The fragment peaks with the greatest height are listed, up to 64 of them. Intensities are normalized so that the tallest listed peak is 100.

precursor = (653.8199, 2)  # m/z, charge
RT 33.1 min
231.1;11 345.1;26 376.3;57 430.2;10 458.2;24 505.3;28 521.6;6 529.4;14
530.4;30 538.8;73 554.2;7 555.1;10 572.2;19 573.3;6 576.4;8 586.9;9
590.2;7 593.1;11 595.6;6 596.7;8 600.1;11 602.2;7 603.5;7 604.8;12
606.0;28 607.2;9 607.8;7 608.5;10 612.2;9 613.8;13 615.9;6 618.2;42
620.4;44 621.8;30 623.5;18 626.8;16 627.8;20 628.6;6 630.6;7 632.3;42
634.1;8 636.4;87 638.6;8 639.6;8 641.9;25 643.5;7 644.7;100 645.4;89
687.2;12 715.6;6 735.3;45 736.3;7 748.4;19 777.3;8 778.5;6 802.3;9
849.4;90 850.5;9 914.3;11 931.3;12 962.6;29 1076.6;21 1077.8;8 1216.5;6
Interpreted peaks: 376.3 is y1 +K[TMT6plex], 505.3 is y2 +E, 620.4 is y3 +D, 735.3 is y4 +D, 849.4 is y5 +N, 962.6 is y6 +L, 1076.6 is y7 +N, 538.8 is y7++, 231.1 is b2 +TE, 345.1 is b3 +N, 458.2 is b4 +L, 572.2 is b5 +N, 687.2 is b6 +D, 802.3 is b7 +D, 931.3 is b8 +E, 554.2 is b5-H2O, 914.3 is b8-NH3, 430.2 is a4, 644.7 is parent-H2O++, 573.3 is b5 13C, 736.3 is y4 13C, 850.5 is y5 13C, 1077.8 is y7 13C
Shortlist:
* TENLNDDEK[TMT6plex] [99%]
Mods: a TMT 6/10/11-plex tag on K9
Calculated mass: 1305.6251 Da
Precursor mass error: +0.1 ppm
Share of listed intensity explained: 49%
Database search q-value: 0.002
Protein match: Plastin-2 (LCP1, P13796)

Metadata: Sample origin: Homo sapiens. Experimental condition: material: bronchoalveolar lavage fluid supernatant; mixed groups: active TB pretreatment and end of treatment in one TMT set; extract: albumin and IgG depleted, C18 StageTip fractionated peptides; fraction: fraction 2. Protein digestion was performed with trypsin. Measured on Orbitrap Fusion Lumos (CID). Fragment tolerance: 0.5 m/z.